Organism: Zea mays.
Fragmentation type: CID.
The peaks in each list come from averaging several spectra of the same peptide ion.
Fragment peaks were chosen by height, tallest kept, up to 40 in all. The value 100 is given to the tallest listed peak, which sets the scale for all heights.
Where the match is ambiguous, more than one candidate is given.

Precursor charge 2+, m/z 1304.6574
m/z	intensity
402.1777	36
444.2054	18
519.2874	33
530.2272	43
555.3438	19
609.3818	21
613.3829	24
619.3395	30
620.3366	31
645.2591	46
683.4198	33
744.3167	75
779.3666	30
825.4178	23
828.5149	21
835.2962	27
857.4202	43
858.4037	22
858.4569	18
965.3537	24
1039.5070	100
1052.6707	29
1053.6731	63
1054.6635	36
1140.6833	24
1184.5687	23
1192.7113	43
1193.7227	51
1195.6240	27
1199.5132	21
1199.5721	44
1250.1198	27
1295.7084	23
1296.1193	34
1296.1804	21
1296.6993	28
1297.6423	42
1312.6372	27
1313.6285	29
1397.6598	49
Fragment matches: {"y6": 619.34, "y7": 779.37, "y9": 1039.51, "y11": 1195.62, "y12": 1296.70, "b3": 402.18, "b4": 530.23, "b5": 645.26, "b6": 744.32, "b7": 857.42, "b10": 1199.57, "b11": 1312.64, "precursor-NH3^2+": 1296.12, "b11 isotope": 1313.63}
Possible peptides:
#1 SQWQDVIDLNLTGVFLC[+57.0215]TQAATK, probability 99%
Mods: carbamidomethylation on C17 | Molecular formula: C115H182N30O37S | Calculated monoisotopic mass: 2607.3003 Da | Share of listed intensity explained: 44% | Cleavages seen: 11 of 22 | Order taken from the database: S1-W3, D8-N10, G13-V14, F15-L16, T18-K23